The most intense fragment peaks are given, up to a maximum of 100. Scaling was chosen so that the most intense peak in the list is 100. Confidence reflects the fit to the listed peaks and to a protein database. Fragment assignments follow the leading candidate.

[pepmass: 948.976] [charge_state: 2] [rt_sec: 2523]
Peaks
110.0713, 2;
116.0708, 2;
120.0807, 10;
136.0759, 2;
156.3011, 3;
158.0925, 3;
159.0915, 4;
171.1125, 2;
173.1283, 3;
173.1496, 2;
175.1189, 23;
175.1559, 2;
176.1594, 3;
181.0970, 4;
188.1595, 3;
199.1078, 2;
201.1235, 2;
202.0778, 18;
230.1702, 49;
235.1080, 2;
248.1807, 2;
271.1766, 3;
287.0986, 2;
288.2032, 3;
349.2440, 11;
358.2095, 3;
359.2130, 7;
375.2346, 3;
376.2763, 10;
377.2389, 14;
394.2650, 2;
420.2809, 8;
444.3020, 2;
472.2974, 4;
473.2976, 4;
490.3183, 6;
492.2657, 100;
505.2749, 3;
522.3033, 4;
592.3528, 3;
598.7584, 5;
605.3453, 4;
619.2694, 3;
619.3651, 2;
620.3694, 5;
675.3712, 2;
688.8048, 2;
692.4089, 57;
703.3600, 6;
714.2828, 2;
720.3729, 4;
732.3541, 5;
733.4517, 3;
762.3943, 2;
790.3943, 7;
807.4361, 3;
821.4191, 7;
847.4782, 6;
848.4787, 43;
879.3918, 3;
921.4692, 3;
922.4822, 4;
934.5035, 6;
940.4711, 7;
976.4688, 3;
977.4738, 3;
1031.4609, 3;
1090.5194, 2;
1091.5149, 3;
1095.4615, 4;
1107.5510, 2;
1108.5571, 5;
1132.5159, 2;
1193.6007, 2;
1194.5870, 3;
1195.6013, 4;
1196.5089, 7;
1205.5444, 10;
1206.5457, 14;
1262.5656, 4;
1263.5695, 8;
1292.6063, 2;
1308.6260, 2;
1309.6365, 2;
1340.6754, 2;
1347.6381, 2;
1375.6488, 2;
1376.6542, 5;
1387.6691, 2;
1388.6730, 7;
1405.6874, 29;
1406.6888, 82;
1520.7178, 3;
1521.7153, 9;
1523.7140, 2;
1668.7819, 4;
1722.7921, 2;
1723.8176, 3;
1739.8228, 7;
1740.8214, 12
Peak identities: 175.1189 y1; 288.2032 y2; 375.2346 y3; 522.3033 y4; 692.4089 y6; 807.4361 y7; 1107.5510 y9; 1194.5870 y10; 1308.6260 y11; 1405.6874 y12; 1520.7178 y13; 377.2389 b1; 492.2657 b2; 703.3600 b4; 790.3943 b5; 976.4688 b6; 1090.5194 b7; 1205.5444 b8; 1262.5656 b9; 1375.6488 b10; 158.0925 y1-17; 271.1766 y2-17; 358.2095 y3-17; 505.2749 y4-17; 1387.6691 y12-18; 349.2440 a1; 675.3712 a4; 762.3943 a5; 940.4711 parent-17^2+; 171.1125 internal GI; 173.1283 internal SI-28; 201.1235 internal SI; 235.1080 internal FS; 287.0986 internal NDG; 714.2828 internal PNSWND; 120.0807 immonium F; 159.0915 immonium W; 230.1702 intact tag; 977.4738 b6 M+1; 1091.5149 b7 M+1; 1206.5457 b8 M+1; 1309.6365 y11 M+1
Interpretation: (tmt)-FDPNSWNDGIFSIR
Confidence: 99%
Theoretical neutral mass: 1895.9369 Da
Bonds covered: 13 of 13
Observed mass: 1895.937 Da
Order taken from the database: none

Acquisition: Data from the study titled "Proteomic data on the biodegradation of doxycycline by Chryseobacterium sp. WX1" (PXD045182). Sample source (organism): Chryseobacterium sp. P567. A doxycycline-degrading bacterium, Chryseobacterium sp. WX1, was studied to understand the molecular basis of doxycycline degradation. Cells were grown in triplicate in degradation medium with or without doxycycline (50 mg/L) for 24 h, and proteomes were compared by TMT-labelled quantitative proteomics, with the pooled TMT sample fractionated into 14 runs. Conditions of this sample: strain: WX1; material: cells; time: 24 h; medium: doxycycline degradation medium. The protease here was trypsin. Tandem mass spectra were obtained on Orbitrap Exploris 480 by means of HCD fragmentation.